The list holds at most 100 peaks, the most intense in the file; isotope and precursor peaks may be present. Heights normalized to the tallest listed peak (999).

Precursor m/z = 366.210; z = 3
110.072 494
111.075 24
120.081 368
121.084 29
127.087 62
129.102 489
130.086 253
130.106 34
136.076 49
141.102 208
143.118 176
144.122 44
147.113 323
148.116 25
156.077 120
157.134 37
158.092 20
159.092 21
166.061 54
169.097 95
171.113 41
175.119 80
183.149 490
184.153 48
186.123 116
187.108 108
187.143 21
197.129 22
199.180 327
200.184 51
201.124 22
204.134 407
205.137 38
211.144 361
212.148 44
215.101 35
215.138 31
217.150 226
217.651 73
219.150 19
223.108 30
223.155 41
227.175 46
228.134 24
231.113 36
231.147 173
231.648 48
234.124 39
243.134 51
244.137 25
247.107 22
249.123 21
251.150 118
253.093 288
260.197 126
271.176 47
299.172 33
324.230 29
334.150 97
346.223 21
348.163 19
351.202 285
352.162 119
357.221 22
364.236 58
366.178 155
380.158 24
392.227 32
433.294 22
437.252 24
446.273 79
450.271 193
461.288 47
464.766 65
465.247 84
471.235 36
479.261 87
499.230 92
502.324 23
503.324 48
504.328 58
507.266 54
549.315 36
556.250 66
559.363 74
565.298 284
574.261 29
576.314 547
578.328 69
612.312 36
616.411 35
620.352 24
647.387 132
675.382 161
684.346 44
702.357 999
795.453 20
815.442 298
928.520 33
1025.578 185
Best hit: APLIHDVFGK
Match confidence: confident, 99%
Close rivals: none close
Molecular formula: C52H81N13O13; Monoisotopic mass: 1095.6077 Da; Bond coverage: 9 of 9; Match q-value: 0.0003; Measured neutral mass: 1095.608 Da; Stretches of unproven order: none
Peak annotations: 147.113 -> y1, 204.134 -> y2, 351.202 -> y3, 450.271 -> y4, 565.298 -> y5, 702.357 -> y6, 815.442 -> y7, 928.520 -> y8, 464.766 -> y8(2+), 1025.578 -> y9, 169.097 -> b2, 129.102 -> y1-H2O, 130.086 -> y1-NH3, 186.123 -> y2-H2O, 187.108 -> y2-NH3, 684.346 -> y6-H2O, 141.102 -> a2, 183.149 -> internal PL-CO, 199.180 -> internal LI-CO, 211.144 -> internal PL, 215.101 -> internal DV, 223.155 -> internal IH-CO, 227.175 -> internal LI, 251.150 -> internal IH, 253.093 -> internal HD, 324.230 -> internal PLI, 352.162 -> internal HDV, 364.236 -> internal LIH, 366.178 -> internal IHD, 461.288 -> internal PLIH, 465.247 -> internal IHDV, 479.261 -> internal LIHD, 499.230 -> internal HDVF, 576.314 -> internal PLIHD, 675.382 -> internal PLIHDV, 110.072 -> Imm-H, 120.081 -> Imm-F, 111.075 -> Imm-H isotope, 121.084 -> Imm-F isotope, 130.106 -> y1-H2O isotope, 148.116 -> y1 isotope, 184.153 -> internal PL-CO isotope, 200.184 -> internal LI-CO isotope, 205.137 -> y2 isotope, 212.148 -> internal PL isotope

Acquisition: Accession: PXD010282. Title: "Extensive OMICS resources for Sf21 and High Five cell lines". The study covers Spodoptera frugiperda and Trichoplusia ni. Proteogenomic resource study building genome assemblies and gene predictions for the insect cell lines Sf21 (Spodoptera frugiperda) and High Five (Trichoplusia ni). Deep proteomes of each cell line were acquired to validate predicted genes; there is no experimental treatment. Recorded for this sample: strain: Sf21; material: cells; extract: tryptic peptides, high pH reversed-phase prefractionated; method: MaxQuant Andromeda peak list, HCD FTMS. Digestion protease: trypsin. The software merged each recognised isotope cluster into one peak at charge 1.